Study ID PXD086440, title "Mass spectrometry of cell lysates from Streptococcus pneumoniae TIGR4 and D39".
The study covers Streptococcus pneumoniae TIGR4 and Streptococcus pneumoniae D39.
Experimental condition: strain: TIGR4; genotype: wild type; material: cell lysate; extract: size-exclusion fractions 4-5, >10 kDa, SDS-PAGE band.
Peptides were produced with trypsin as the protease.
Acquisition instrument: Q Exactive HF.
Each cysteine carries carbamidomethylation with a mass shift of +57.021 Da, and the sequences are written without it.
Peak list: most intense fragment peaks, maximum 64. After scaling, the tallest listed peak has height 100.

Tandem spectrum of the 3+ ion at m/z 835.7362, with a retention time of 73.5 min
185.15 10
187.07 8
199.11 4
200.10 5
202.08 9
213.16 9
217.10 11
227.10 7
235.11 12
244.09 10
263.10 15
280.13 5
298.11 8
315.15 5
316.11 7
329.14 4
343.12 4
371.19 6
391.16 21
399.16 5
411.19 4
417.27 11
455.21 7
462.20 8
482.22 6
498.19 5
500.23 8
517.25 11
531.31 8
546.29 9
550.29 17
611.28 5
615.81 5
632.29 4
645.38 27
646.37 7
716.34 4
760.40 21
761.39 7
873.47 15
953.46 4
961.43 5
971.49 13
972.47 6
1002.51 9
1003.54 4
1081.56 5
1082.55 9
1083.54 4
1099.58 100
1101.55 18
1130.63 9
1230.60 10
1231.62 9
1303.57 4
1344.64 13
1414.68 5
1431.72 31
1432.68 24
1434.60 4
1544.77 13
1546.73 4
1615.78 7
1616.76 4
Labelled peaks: y4 (546.29), y5 (645.38), y6 (760.40), y7 (873.47), y8 (1002.51), y9 (1099.58), y9^2+ (550.29), y10 (1230.60), y10^2+ (615.81), y11 (1344.64), y12^2+ (716.34), y13 (1544.77), y14 (1615.78), b2 (263.10), b3 (391.16), b4 (462.20), b9 (961.43), y9-18 (1081.56), y9-17 (1082.55), y12-17 (1414.68), a2 (235.11), EG internal (187.07), QA internal (200.10), SN internal (202.08), PE internal (227.10), DQ internal (244.09), EGE internal (316.11), QAE internal (329.14), GELA internal (371.19), PEID internal (455.21)
Likeliest peptide: FDQAEGELALSNMPEIDVENRK (0.99)
Molecular formula: C106H169N29O39S | Matched intensity: 59% | Backbone bonds with an ion: 14 of 21 | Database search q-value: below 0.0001 | Protein: Aminopeptidase (pepN, A0A0H2ZN13)